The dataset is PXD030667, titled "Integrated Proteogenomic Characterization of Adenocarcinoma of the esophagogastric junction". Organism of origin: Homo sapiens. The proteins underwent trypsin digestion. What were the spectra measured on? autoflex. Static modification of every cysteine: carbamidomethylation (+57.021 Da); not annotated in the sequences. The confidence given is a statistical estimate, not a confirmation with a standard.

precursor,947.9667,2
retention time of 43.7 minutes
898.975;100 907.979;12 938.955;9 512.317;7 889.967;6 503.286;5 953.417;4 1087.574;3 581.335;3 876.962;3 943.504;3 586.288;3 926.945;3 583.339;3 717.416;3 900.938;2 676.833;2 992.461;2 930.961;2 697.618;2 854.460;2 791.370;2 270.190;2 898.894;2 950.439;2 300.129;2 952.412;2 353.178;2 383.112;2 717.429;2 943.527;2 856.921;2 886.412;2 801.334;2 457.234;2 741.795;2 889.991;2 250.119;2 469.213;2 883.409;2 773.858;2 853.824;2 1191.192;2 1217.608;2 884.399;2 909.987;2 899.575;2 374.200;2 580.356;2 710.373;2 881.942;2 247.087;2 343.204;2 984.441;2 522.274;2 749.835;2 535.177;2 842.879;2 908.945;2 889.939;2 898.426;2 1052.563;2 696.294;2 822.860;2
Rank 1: LRLES(+79.97)EGSPETLTNLR (0.85)
Mods: phosphorylation on S5
Elemental formula: C76H132N23O31P
Theoretical neutral mass: 1893.9197 Da
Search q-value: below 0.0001
Protein's organism: Homo sapiens
Neutral mass: 1893.919 Da
Residues whose order the peaks leave open: L1-R2, L3-E4, S5-E6, G7-S8, P9-E10, T11-L12, T13-R16
Matched peaks: {"898.975": "prec-H3PO4^2", "938.955": "prec-H2O^2", "512.317": "b4", "503.286": "y4", "1087.574": "y10", "581.335": "b5-H3PO4", "270.190": "b2", "952.412": "b8", "717.429": "y6", "943.527": "y8", "710.373": "b6-H3PO4"}